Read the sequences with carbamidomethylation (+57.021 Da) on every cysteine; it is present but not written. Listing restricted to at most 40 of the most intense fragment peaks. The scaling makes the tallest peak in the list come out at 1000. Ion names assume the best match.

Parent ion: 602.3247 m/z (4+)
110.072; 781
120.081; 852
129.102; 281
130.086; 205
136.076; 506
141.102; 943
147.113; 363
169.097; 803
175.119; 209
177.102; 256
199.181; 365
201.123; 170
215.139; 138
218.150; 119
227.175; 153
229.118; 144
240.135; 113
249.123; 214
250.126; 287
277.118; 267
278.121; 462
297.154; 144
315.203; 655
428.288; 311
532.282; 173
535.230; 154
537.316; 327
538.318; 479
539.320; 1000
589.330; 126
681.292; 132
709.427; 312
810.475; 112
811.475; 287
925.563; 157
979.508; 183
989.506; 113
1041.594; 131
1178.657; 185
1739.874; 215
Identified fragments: 110.07: H immonium, 129.10: y1-H2O, 130.09: y1-NH3, 141.10: a2, 147.11: y1, 169.10: b2, 201.12: y2-NH3, 218.15: y2, 240.14: b3, 297.15: internal PAQ, 315.20: y3, 428.29: y4, 1041.59: y10, 1178.66: y11
Putative peptide: APAPAQHIDDVIHTGQLVDLPAK (prob. 90%)
Matched intensity: 41%; Bond coverage: 8 of 22; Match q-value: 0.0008; Neutral mass: 2405.270 Da

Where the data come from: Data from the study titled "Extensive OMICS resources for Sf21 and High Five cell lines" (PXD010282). The study covers Spodoptera frugiperda and Trichoplusia ni. Recorded for this sample: strain: Sf21; material: cells; extract: tryptic peptides, high pH reversed-phase prefractionated; method: MaxQuant Andromeda peak list, HCD FTMS. The digestion used trypsin. The software merged each recognised isotope cluster into one peak at charge 1.